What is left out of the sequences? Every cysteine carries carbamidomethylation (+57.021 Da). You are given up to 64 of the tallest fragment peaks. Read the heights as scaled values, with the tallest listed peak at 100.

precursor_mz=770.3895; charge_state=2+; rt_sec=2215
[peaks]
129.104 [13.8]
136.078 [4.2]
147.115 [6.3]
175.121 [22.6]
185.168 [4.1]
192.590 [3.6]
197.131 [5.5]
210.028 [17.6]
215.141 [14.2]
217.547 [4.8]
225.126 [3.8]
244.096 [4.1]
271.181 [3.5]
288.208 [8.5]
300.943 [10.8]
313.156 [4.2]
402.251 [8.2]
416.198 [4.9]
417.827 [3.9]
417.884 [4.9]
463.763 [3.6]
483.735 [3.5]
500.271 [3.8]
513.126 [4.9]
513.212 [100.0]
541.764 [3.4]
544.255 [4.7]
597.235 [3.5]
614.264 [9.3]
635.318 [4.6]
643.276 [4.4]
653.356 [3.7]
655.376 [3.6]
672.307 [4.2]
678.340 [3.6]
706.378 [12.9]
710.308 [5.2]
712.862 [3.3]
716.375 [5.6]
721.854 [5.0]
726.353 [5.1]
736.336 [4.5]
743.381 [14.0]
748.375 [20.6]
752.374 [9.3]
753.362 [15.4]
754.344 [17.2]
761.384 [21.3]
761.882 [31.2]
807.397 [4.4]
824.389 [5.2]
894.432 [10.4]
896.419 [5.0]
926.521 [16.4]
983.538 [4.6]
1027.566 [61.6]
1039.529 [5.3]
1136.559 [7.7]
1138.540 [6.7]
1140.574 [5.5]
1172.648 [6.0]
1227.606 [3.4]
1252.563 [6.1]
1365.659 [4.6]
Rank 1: RN(-nh3)GSDTPLANENIR, 35%; alternatively another sequence or form, 65%
Peak assignments: 175.121 = y1, 244.096 = internal NE, 271.181 = y2-NH3, 288.208 = y2, 402.251 = y3, 463.763 = y8++, 513.212 = b5, 597.235 = b6-NH3, 614.264 = b6, 635.318 = y12-NH3++, 716.375 = y6, 761.384 = prec-H2O++, 761.882 = prec-NH3++, 824.389 = b8, 926.521 = y8, 1027.566 = y9, 1138.540 = b11, 1252.563 = b12, 1365.659 = b13

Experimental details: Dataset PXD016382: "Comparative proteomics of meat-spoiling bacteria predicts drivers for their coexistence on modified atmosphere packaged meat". Experimental condition: material: bacterial cells; medium: meat simulation medium; time: exponential growth phase. Digested with trypsin. Fragmentation: HCD; instrument: Q Exactive HF-X.